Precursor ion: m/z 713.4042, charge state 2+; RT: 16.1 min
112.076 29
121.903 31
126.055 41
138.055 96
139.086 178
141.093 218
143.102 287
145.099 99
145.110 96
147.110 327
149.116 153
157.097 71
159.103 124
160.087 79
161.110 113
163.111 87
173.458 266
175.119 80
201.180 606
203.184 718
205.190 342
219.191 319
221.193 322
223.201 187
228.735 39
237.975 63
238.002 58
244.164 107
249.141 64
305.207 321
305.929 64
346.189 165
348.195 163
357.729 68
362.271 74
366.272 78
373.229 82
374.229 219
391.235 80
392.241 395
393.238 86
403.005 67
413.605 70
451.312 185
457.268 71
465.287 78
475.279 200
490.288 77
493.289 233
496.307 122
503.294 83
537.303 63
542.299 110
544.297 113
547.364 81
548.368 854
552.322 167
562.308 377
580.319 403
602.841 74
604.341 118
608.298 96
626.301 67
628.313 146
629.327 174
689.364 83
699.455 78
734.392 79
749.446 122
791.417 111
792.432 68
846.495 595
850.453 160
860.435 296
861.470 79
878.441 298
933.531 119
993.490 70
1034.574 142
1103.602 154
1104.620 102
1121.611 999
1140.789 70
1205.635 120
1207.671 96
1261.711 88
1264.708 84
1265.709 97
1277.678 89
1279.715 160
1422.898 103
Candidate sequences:
1. [iTRAQ8plex]-STSPGGSPK[iTRAQ8plex] [firm]
Modifications: an iTRAQ 8-plex tag on the N-terminus and an iTRAQ 8-plex tag on K9; Intensity explained: 31%; Cleavages seen: 8 of 8; Observed mass: 1424.794 Da; Residues whose order the peaks leave open: none
Explained peaks: 548.37 [y2], 846.50 [y6], 580.32 [b3], 392.24 [b1], 562.31 [b3-18], 878.44 [b7], 860.44 [b7-18], 493.29 [b2], 475.28 [b2-18], 451.31 [y1], 552.32 [a3], 850.45 [a7], 1034.57 [y8], 749.45 [y5], 933.53 [y7], 791.42 [b6], 734.39 [b5], 465.29 [a2]

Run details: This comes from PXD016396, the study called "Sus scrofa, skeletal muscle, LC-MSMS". The sample under study is from Sus scrofa domesticus. The sample: run type: fraction series; strain: Duroc x Landrace x Large White crossbred; material: longissimus dorsi skeletal muscle; multiplexed diets: control (1.31% lysine), lysine deficiency (0.83% lysine), lysine rescue, pooled reference; fraction: 10. The peptides come from proteins digested with trypsin. Mass spectrometer: Orbitrap Fusion. Fragmentation method: HCD.